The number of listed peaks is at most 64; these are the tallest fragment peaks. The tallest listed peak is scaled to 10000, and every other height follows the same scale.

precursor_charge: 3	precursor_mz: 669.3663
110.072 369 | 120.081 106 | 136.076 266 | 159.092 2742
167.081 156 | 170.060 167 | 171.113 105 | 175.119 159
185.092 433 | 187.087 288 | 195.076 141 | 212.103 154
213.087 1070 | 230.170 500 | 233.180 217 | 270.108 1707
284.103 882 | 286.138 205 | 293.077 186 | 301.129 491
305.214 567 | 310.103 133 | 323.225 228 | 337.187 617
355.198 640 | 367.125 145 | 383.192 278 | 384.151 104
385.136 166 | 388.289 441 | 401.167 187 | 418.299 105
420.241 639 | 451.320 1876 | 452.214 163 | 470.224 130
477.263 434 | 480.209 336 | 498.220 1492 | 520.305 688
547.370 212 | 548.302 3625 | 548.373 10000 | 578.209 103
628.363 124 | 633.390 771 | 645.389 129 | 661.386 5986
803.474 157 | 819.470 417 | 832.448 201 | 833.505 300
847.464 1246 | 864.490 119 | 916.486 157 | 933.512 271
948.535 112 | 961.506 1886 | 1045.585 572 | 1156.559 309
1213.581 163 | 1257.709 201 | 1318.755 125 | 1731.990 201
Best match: (tmtpro)-DGAIWNPDGLDPK(tmtpro)
Confidence: secure
Elemental formula: C78[13C]14H142N18[15N]4O27
Monoisotopic mass: 2005.0766 Da
Bonds covered: 10 of 12
Taxon: Python bivittatus
Order taken from the database: G9-D11
Fragment ions: 451.320 (y1) | 548.373 (y2) | 833.505 (y5) | 948.535 (y6) | 1045.585 (y7) | 420.241 (b1) | 477.263 (b2) | 548.302 (b3) | 661.386 (b4) | 847.464 (b5) | 961.506 (b6) | 645.389 (y3-H2O) | 1156.559 (b8-NH3) | 1213.581 (b9-NH3) | 520.305 (a3) | 633.390 (a4) | 819.470 (a5) | 933.512 (a6) | 171.113 (int(GL)) | 185.092 (int(PD-CO)) | 212.103 (int(NP)) | 213.087 (int(PD)) | 270.108 (int(PDG)) | 286.138 (int(DGL)) | 301.129 (int(WN)) | 383.192 (int(PDGL)) | 384.151 (int(NPDG)) | 401.167 (int(DGLD)) | 498.220 (int(PDGLD)) | 159.092 (Imm-W) | 305.214 (cleaved tag)

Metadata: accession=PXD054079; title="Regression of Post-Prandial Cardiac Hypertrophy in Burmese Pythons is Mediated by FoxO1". The sample was sourced from Python bivittatus. The digestion used trypsin. Which instrument? Q Exactive HF-X. Multiply charged fragments may be listed at their singly charged m/z, since the data were charge-deconvoluted.